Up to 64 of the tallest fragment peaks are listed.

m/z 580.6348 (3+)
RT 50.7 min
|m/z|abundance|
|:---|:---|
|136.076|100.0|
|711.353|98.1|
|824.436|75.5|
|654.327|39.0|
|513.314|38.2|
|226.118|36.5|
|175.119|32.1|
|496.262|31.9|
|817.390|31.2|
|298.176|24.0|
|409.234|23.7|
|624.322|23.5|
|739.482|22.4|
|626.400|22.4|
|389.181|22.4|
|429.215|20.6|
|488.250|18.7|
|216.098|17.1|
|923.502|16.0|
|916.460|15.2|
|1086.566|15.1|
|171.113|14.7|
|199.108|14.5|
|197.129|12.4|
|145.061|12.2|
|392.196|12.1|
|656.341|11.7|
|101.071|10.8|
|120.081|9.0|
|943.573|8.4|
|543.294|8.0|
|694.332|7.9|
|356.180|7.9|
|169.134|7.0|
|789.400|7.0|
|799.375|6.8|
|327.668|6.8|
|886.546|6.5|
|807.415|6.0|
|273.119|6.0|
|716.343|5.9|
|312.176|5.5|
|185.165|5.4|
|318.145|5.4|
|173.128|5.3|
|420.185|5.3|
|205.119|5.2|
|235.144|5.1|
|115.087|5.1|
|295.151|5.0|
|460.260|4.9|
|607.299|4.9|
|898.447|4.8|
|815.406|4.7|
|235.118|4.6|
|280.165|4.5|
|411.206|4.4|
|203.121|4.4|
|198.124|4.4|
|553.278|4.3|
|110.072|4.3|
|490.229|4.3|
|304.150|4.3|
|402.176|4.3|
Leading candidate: TPVMPQYVISQSPHR
Posterior probability: 0.98
Theoretical neutral mass: 1738.8825 Da | Precursor error: +0.1 ppm | Intensity explained: 80% | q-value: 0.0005 | Precursor neutral mass: 1738.883 Da | Order taken from the database: T1-P2, P5-Q6
Fragment matches:
ion	m/z
y1	175.119
y2	312.176
y3	409.234
y3++	205.119
y4	496.262
y5	624.322
y6	711.353
y6++	356.180
y7	824.436
y8	923.502
y9	1086.566
y11++	656.341
b2	199.108
b3	298.176
b4	429.215
b6	654.327
b7	817.390
b8	916.460
y2-NH3	295.151
y5-NH3	607.299
y5-NH3++	304.150
y6-NH3	694.332
y7-NH3	807.415
b3-H2O	280.165
b4-H2O	411.206
b7-H2O	799.375
b8-H2O	898.447
a2	171.113
a7	789.400
int PV-CO	169.134
int PV	197.129
int PQ-CO	198.124
int SQ	216.098
int PQ	226.118
int PH	235.118
int PQY	389.181
int PQYV	488.250
int PVMPQ	553.278
int PVMPQY	716.343
Q immonium	101.071
H immonium	110.072
Y immonium	136.076

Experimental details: The peptides come from proteins digested with trypsin. Peptides were fragmented with HCD and the spectra were recorded on Q Exactive HF.